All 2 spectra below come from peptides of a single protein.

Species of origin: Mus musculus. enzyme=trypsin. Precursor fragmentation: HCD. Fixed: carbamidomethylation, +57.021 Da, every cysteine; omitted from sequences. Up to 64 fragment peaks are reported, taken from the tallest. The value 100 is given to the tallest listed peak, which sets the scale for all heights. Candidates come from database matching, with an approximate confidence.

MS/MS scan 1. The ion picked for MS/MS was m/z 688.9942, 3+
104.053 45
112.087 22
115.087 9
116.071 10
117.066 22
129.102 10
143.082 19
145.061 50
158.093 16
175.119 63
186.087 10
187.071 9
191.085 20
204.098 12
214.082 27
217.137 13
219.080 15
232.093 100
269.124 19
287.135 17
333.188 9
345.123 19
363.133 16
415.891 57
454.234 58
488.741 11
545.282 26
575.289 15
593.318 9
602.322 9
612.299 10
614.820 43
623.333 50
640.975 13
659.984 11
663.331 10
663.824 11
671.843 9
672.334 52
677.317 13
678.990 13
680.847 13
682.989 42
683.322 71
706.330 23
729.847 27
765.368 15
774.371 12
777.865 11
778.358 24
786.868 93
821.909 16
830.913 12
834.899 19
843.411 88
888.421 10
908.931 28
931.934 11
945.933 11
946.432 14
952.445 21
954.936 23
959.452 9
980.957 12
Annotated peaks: imm. M at 104.053, imm. R-NH3 at 112.087, a2 at 117.066, b2 at 145.061, y1-NH3 at 158.093, y1 at 175.119, int(SM-CO) at 191.085, a3 at 204.098, b3-H2O at 214.082, int(SM) at 219.080, b3 at 232.093, int(QAS-H2O) at 269.124, int(QAS) at 287.135, y3 at 333.188, b4-H2O at 345.123, b4 at 363.133, y8 2+ at 488.741, y9 2+ at 545.282, y5 at 575.289, y10-NH3 2+ at 614.820, y10 2+ at 623.333, y16 3+ at 640.975, y17 3+ at 659.984, y11-H2O 2+ at 671.843, y11-NH3 2+ at 672.334, y11 2+ at 680.847, parent-H2O 3+ at 682.989, parent-NH3 3+ at 683.322, y6 at 706.330, y12-NH3 2+ at 729.847, y13-NH3 2+ at 786.868, y14-NH3 2+ at 843.411, y15-NH3 2+ at 908.931, b17 2+ at 945.933, b17 2+ M+1 at 946.432, y16-NH3 2+ at 952.445, y8-NH3 at 959.452, y17-NH3 2+ at 980.957
Interpretation: SGSMLNDDRLNRMNQASR
How sure: confident, 99%

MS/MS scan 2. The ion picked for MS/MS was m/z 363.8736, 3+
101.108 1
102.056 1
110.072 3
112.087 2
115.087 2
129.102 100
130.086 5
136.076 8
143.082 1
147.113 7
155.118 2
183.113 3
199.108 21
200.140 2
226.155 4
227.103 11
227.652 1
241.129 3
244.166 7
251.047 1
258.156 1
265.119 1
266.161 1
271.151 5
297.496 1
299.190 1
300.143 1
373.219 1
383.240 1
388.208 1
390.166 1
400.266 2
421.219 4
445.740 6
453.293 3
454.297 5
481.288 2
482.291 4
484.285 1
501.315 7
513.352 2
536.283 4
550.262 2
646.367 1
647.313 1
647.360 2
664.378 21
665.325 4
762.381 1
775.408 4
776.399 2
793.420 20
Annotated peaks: imm. K at 101.108, imm. E at 102.056, imm. R-NH3 at 112.087, y1-H2O at 129.102, y1-NH3 at 130.086, imm. Y at 136.076, y1 at 147.113, b2-NH3 at 183.113, b2 at 200.140, y2-H2O at 226.155, y2 at 244.166, y7 3+ at 297.496, y3-NH3 at 383.240, y6-H2O 2+ at 388.208, int(PEY) at 390.166, y3 at 400.266, int(YTR) at 421.219, y7 2+ at 445.740, y4-NH3 at 484.285, y4 at 501.315, int(EYTR) at 550.262, y5-H2O at 646.367, int(PEYTR) at 647.313, y5 at 664.378, y6-H2O at 775.408, y6-NH3 at 776.399, y6 at 793.420
Interpretation: AKPEYTRPK
How sure: confident, 99%

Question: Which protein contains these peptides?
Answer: Calcium-activated chloride channel regulator 1 (Clca1, Q9D7Z6).

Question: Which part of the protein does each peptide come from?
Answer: AKPEYTRPK (87-95), SGSMLNDDRLNRMNQASR (315-332).

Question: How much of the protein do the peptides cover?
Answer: 27 of 913 residues covered (3%).